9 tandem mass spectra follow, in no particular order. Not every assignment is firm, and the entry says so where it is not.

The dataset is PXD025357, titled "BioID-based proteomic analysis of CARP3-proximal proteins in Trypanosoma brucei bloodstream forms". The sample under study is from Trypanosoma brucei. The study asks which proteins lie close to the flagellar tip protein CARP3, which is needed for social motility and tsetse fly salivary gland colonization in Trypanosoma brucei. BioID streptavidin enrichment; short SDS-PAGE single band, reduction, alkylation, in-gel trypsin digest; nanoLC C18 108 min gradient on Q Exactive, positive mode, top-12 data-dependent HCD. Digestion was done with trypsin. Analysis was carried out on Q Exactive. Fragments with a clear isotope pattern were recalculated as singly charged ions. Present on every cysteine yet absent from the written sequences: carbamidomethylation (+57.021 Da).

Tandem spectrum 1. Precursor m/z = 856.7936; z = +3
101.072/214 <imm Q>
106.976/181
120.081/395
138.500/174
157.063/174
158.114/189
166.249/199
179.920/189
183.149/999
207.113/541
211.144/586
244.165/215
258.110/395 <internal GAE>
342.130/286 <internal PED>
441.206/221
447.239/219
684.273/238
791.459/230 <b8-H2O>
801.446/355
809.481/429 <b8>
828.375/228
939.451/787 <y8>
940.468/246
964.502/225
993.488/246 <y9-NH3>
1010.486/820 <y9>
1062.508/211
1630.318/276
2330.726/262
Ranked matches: {"LIGPSIEVPEDVPIVAGAEIQYMK": "60%"}

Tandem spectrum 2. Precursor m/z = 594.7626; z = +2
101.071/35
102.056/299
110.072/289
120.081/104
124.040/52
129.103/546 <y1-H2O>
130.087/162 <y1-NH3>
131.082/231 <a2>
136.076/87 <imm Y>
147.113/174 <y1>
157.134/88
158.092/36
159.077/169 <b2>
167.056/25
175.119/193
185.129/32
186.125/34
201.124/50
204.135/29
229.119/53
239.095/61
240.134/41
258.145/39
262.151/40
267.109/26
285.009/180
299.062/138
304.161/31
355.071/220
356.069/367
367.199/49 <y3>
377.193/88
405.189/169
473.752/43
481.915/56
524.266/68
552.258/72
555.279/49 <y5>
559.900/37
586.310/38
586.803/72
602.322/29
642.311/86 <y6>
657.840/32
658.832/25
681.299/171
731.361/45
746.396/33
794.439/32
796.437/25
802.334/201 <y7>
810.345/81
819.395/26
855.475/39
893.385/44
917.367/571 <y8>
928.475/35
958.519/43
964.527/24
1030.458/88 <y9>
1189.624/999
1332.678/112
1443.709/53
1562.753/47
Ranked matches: {"SAIDCSSTGYK": "98%"}
Cleavages seen: 7 of 10
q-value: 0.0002

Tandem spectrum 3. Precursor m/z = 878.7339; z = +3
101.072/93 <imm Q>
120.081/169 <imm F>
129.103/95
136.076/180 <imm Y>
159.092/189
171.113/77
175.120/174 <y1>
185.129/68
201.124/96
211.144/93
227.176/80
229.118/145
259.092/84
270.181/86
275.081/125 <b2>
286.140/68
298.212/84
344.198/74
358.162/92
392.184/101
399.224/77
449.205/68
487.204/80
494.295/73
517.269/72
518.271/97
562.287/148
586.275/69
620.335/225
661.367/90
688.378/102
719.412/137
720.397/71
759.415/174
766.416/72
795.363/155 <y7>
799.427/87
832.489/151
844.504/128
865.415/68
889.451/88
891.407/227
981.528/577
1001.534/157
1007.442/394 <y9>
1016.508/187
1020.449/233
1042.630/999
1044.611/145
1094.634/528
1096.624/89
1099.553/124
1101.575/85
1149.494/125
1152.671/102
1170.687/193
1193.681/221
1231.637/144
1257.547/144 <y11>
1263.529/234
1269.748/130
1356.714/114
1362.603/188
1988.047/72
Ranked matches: {"NCTPVFVFNGIQYSPDSAEEFGR": "60%"}

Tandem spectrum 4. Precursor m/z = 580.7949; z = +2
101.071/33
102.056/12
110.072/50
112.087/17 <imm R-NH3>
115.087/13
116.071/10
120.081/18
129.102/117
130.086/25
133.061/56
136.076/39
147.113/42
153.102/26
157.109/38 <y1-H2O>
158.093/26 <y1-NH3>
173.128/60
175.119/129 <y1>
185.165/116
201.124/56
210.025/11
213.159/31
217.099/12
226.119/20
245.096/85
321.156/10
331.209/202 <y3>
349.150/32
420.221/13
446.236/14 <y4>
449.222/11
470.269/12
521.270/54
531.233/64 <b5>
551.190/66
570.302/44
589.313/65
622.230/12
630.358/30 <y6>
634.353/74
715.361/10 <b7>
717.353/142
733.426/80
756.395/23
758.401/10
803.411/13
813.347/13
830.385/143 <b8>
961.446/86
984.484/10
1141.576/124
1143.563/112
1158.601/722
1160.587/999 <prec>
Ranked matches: {"RMAGDLADGVR": "90%"}
Cleavages seen: 4 of 10
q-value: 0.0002

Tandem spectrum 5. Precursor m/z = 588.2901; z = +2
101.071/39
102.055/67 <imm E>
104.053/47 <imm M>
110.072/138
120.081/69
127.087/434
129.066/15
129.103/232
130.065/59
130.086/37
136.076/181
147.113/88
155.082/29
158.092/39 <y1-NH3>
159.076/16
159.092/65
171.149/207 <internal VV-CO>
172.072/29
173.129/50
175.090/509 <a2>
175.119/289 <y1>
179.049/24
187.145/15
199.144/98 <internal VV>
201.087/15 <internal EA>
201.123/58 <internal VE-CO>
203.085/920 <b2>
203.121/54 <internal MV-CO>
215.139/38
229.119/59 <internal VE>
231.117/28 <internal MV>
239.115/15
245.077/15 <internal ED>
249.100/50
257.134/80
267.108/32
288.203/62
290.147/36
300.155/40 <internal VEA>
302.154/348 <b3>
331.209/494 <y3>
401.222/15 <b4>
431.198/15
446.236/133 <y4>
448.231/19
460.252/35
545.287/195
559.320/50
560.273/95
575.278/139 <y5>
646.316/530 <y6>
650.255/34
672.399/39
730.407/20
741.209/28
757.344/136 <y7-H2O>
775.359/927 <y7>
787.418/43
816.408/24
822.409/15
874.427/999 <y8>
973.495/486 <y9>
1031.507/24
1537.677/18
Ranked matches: {"AMVVEAEDGVR": "99%"}
Cleavages seen: 8 of 10
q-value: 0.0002

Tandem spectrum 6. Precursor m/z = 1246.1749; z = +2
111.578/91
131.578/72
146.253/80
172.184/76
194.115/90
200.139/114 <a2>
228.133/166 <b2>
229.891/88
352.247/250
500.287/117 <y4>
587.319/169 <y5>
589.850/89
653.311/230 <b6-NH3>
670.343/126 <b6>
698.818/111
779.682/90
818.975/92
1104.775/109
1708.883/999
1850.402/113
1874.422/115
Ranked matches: {"NIVDDLIPLLNETNQVISPEVR": "60%"}

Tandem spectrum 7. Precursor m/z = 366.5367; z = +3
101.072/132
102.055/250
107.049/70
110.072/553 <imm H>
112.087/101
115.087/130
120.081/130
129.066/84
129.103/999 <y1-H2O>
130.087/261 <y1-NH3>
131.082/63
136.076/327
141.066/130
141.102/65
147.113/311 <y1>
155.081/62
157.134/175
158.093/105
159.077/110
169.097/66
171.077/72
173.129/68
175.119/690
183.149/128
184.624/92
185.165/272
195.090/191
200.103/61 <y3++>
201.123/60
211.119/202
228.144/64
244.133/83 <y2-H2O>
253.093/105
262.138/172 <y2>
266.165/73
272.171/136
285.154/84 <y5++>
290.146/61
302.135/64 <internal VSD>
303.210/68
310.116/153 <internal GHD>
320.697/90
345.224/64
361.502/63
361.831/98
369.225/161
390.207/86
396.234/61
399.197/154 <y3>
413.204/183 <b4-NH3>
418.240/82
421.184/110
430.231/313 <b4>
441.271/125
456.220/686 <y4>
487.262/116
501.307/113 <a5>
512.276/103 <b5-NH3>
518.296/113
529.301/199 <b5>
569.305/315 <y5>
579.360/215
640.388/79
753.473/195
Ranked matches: {"KVSDVLGHDK": "99%"}
Cleavages seen: 6 of 9
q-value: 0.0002

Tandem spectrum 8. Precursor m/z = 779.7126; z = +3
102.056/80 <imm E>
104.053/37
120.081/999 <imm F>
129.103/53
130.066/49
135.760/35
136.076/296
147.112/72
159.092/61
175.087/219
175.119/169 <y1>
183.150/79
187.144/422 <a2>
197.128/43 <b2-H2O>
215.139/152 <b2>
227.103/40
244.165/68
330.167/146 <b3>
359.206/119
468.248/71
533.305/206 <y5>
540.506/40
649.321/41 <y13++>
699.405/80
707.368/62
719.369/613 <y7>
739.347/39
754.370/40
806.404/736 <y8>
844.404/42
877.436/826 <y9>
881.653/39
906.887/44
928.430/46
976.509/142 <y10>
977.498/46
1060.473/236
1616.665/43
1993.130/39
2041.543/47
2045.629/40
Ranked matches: {"TLDFFESSLSSFVASGEGSTLR": "90%"}
Cleavages seen: 9 of 21
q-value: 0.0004

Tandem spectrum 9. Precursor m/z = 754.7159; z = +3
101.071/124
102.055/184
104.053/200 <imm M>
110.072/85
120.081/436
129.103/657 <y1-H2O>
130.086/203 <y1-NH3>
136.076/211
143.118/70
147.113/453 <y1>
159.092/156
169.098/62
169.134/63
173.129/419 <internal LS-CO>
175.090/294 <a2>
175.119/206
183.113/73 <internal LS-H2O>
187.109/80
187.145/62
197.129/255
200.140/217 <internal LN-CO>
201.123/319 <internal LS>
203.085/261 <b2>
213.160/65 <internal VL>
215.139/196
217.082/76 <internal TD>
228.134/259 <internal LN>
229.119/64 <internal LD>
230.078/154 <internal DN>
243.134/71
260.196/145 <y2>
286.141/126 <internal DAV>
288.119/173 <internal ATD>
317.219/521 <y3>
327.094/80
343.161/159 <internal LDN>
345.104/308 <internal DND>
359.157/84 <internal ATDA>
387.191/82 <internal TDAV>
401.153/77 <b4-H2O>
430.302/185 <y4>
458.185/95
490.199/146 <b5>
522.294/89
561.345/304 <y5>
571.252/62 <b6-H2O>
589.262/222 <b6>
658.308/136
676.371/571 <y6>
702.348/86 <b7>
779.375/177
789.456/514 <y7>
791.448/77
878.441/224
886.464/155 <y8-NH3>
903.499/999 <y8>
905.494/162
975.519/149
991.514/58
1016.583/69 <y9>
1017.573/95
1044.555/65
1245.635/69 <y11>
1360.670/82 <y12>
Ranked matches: {"MATDAVLSLDNDLNLDMIGIK": "99%"}
Cleavages seen: 15 of 20
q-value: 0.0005